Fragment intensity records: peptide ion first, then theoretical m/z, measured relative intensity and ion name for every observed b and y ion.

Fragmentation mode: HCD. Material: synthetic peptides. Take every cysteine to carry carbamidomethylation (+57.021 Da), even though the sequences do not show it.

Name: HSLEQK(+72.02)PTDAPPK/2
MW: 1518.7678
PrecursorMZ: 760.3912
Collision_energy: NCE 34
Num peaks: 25
147.113 6 y1
225.098 38 b2
244.166 35 y2
338.182 9 b3
341.218 100 y3
398.203 4 b6²⁺
412.255 41 y4
467.225 11 b4
527.282 2 y5
554.767 1 b9²⁺
590.286 3 b10²⁺
595.283 12 b5
628.330 1 y6
725.383 35 y7
795.400 48 b6
892.452 1 b7
925.499 9 y8
993.500 1 b8
1053.557 6 y9
1108.527 21 b9
1179.564 27 b10
1182.600 8 y10
1276.617 1 b11
1295.684 12 y11
1382.716 15 y12

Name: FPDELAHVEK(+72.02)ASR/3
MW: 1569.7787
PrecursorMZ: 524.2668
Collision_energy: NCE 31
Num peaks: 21
175.119 78 y1
245.128 31 b2
262.151 17 y2
333.188 12 y3
381.211 14 y6²⁺
405.693 23 b7²⁺
449.741 60 y7²⁺
485.259 26 y8²⁺
533.304 26 y4
541.801 17 y9²⁺
602.282 2 b5
606.323 49 y10²⁺
655.325 6 b11²⁺
662.347 59 y5
663.836 100 y11²⁺
712.362 85 y12²⁺
761.415 49 y6
810.378 4 b7
898.474 40 y7
969.511 16 y8
1082.595 1 y9

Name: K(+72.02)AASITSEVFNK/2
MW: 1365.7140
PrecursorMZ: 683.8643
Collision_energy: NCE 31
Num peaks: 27
147.113 15 y1
261.156 29 y2
272.160 100 b2
322.684 1 b6²⁺
343.198 95 b3
362.187 1 y6²⁺
366.200 3 b7²⁺
408.224 35 y3
412.711 1 y7²⁺
430.230 16 b4
480.256 2 b9²⁺
507.293 25 y4
543.314 6 b5
548.288 3 y10²⁺
553.790 1 b10²⁺
636.335 11 y5
644.361 2 b6
723.367 19 y6
824.415 49 y7
860.436 1 b8
937.499 19 y8
959.504 1 b9
1024.531 46 y9
1095.568 86 y10
1106.573 2 b10
1166.605 23 y11
1220.616 1 b11

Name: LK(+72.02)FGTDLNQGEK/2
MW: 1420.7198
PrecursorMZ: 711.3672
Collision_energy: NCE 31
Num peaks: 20
147.113 72 y1
276.155 16 y2
314.207 100 b2
333.177 26 y3
461.235 9 y4
461.276 7 b3
481.233 10 y9²⁺
518.297 1 b4
575.278 19 y5
619.345 1 b5
638.314 6 b11²⁺
654.825 9 y11²⁺
688.362 23 y6
803.389 9 y7
847.456 8 b7
904.437 10 y8
961.458 40 y9
1089.557 2 b9
1108.527 85 y10
1146.579 5 b10

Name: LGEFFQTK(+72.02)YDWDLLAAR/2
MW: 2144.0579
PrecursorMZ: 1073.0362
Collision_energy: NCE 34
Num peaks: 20
171.113 28 b2
175.119 32 y1
246.156 17 y2
300.155 54 b3
317.193 37 y3
430.277 24 y4
447.224 20 b4
543.361 76 y5
594.292 7 b5
658.388 21 y6
722.351 3 b6
823.398 4 b7
844.468 79 y7
959.495 58 y8
1122.558 100 y9
1322.674 66 y10
1423.722 93 y11
1551.780 40 y12
1698.849 26 y13
1845.917 4 y14

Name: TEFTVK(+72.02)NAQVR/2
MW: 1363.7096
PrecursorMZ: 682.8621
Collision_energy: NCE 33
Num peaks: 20
175.119 22 y1
231.098 66 b2
274.187 7 y2
378.166 11 b3
394.225 3 y6²⁺
402.246 9 y3
443.759 5 y7²⁺
473.283 15 y4
479.214 7 b4
494.283 2 y8²⁺
567.817 2 y9²⁺
578.282 2 b5
587.326 49 y5
787.442 100 y6
886.510 56 y7
963.478 1 b8
987.558 70 y8
1134.627 48 y9
1190.605 1 b10
1263.669 1 y10

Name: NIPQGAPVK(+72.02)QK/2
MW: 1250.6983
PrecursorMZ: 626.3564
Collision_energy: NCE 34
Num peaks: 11
147.113 26 y1
228.134 31 b2
275.171 12 y2
325.187 6 b3
475.287 26 y3
512.793 88 y9²⁺
671.409 91 y5
742.446 12 y6
799.467 100 y7
927.526 11 y8
1024.579 72 y9

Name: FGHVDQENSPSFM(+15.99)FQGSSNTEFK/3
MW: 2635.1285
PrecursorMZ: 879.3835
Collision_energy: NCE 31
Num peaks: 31
147.113 58 y1
294.181 30 y2
342.156 49 b3
423.224 5 y3
441.224 12 b4
507.717 17 b9²⁺
524.271 11 y4
556.244 4 b10²⁺
556.251 4 b5
638.314 13 y5
646.285 13 y11²⁺
684.310 21 b6
719.819 8 y12²⁺
725.346 26 y6
746.812 14 b13²⁺
811.861 26 y14²⁺
812.378 32 y7
813.353 24 b7
820.346 18 b14²⁺
869.400 100 y8
884.375 3 b15²⁺
927.396 30 b8
997.458 38 y9
1014.428 47 b9
1144.527 56 y10
1198.512 6 b11
1345.581 17 b12
1492.616 2 b13
1622.716 11 y14
1639.685 8 b14
1767.743 1 b15

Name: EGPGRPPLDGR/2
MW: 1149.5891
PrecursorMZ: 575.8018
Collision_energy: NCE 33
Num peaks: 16
175.119 10 y1
187.071 1 b2
232.140 100 y2
279.156 1 y5²⁺
327.682 4 y6²⁺
347.167 2 y3
405.733 1 y7²⁺
460.251 1 y4
482.770 2 y9²⁺
488.746 1 b10²⁺
497.247 15 b5
511.281 53 y10²⁺
557.304 3 y5
654.357 39 y6
919.463 78 b9
976.485 4 b10

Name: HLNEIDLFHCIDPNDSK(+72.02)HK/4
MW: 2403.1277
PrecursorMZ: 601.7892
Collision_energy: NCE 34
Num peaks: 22
147.113 34 y1
251.150 100 b2
284.172 41 y2
286.164 18 y4²⁺
343.677 7 y5²⁺
365.193 16 b3
449.225 82 y7²⁺
484.288 26 y3
494.236 83 b4
560.283 35 b9²⁺
571.320 51 y4
607.320 16 b5
686.347 62 y5
696.840 9 b11²⁺
722.347 66 b6
800.390 41 y6
835.431 25 b7
897.442 62 y7
982.499 47 b8
1012.469 22 y8
1119.558 8 b9
1125.553 8 y9

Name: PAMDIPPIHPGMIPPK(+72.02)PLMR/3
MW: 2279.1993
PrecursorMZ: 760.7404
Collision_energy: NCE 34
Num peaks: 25
169.097 48 b2
175.119 22 y1
300.138 11 b3
407.236 4 y6²⁺
415.165 60 b4
455.763 27 y7²⁺
516.296 8 y4
528.249 10 b5
625.301 5 b6
716.412 4 y5
813.465 8 y6
828.460 4 y14²⁺
835.438 4 b8
876.986 66 y15²⁺
910.518 79 y7
972.497 5 b9
1023.602 7 y8
1056.562 5 y18²⁺
1092.081 4 y19²⁺
1154.642 5 y9
1211.664 10 y10
1308.717 100 y11
1445.776 11 y12
1558.860 4 y13
1655.912 6 y14

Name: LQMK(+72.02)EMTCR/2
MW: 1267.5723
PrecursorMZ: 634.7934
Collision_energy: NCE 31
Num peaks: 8
175.119 23 y1
242.150 100 b2
373.190 6 b3
547.738 2 b8²⁺
573.307 5 b4
702.349 4 b5
833.390 1 b6
1094.468 1 b8

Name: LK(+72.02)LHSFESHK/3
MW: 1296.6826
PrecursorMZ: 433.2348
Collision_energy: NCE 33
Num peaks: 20
147.113 49 y1
282.679 18 b4²⁺
284.172 36 y2
314.207 74 b2
324.161 5 y5²⁺
367.677 5 y6²⁺
371.204 43 y3
427.292 21 b3
436.206 62 y7²⁺
492.749 12 y8²⁺
500.246 32 y4
564.350 14 b4
592.807 47 y9²⁺
647.315 28 y5
651.382 12 b5
734.347 100 y6
798.451 6 b6
871.406 43 y7
984.490 10 y8
1014.525 6 b8

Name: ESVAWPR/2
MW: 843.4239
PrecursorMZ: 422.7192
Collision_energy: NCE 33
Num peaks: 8
175.119 42 y1
217.082 9 b2
272.172 92 y2
316.150 1 b3
458.251 58 y3
529.288 100 y4
628.357 28 y5
715.389 10 y6